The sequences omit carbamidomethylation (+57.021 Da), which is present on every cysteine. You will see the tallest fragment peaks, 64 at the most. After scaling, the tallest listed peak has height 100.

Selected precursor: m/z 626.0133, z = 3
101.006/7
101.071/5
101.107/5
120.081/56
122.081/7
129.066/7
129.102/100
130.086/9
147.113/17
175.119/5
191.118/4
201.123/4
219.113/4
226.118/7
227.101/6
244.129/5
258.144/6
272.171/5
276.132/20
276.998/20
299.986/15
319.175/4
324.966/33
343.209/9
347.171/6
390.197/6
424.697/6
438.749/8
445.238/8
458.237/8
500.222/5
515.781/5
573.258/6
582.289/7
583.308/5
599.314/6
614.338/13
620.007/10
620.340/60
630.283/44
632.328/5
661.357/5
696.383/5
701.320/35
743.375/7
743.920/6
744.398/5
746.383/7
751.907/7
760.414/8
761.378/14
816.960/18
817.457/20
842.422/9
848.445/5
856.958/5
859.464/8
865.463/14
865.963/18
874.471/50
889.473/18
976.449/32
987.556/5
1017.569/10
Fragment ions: y1-18 at 129.102 | prec-17^3 at 620.340 | immonium F at 120.081 | y14^2 at 874.471 | y13^2+i at 817.457 | y14-17^2 at 865.963 | y13^2 at 816.960 | y7 at 889.473 | y1 at 147.113 | b14^2 at 865.463 | y6 at 761.378 | y8 at 1017.569 | prec-18^3 at 620.007 | y1-17 at 130.086 | y12^2 at 760.414 | y7^2 at 445.238 | b7 at 859.464 | y12-17^2 at 751.907 | b2-18 at 226.118 | y6-18 at 743.375 | b6 at 746.383 | b5-17 at 582.289 | y2-18 at 258.144 | y3 at 390.197 | b2-17 at 227.101 | b5 at 599.314 | b12^2 at 743.920 | y11^2 at 696.383 | b14-17^2 at 856.958 | y5 at 632.328 | a1 at 101.107 | b8 at 987.556 | immonium Q at 101.071 | b2 at 244.129
Putative peptide: KDLQNFLKKENKNEK (99%)
Monoisotopic mass: 1875.0214 Da
Precursor mass error: -1.8 ppm
Protein: Protein S100-A9 (S100A9, P06702)
Protein positions: 43-57
Species: Homo sapiens
Order taken from the database: N11-K12, N13-E14

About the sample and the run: The sample was taken from Homo sapiens. Sample conditions: run type: fraction series; material: ureter tissue; clinical group: healthy; extract: whole tissue protein extract, OFFGel isoelectric focusing prefractionation, tryptic digest; method: Q Exactive, 120 min reversed-phase gradient, DDA; fraction: OFFGel fraction 5. The proteins were cleaved with trypsin. Ions fragmented via HCD.